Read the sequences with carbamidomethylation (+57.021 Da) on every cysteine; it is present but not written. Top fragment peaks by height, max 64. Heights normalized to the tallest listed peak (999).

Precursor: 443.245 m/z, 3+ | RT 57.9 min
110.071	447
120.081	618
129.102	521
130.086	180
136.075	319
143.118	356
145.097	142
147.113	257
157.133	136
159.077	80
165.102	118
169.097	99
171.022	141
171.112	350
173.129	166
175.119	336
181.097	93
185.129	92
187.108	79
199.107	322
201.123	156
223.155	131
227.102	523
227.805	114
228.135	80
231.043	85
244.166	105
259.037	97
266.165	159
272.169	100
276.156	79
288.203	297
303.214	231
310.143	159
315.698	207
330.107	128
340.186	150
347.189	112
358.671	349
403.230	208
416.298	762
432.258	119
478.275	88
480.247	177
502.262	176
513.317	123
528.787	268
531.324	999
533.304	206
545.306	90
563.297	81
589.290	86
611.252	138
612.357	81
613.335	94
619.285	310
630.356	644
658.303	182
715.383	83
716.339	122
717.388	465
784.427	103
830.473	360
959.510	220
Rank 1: LGTPELSPTERK - confident, 99%
Mods: none
Elemental formula: C57H98N16O20
Calculated mass: 1326.7143 Da
Explained intensity: 33%
Bond coverage: 10 of 11
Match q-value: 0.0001
From protein: Acetyl-CoA carboxylase 1 (Acaca, Q5SWU9)
Position in protein: 2150-2161
Measured neutral mass: 1326.713 Da
Fragment matches: {"y1": 147.11, "y2": 303.21, "y3": 432.26, "y4": 533.30, "y5": 630.36, "y6": 717.39, "y7": 830.47, "y8": 959.51, "y9(2+)": 528.79, "b2": 171.11, "y1-18": 129.10, "y1-17": 130.09, "y5-17": 613.34, "b5-18": 480.25, "a2": 143.12, "a3": 244.17, "int. PEL": 340.19}

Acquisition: The sample under study is from Mus musculus. The sample was digested using trypsin. Acquisition details: instrument Orbitrap Exploris 480, fragmentation HCD.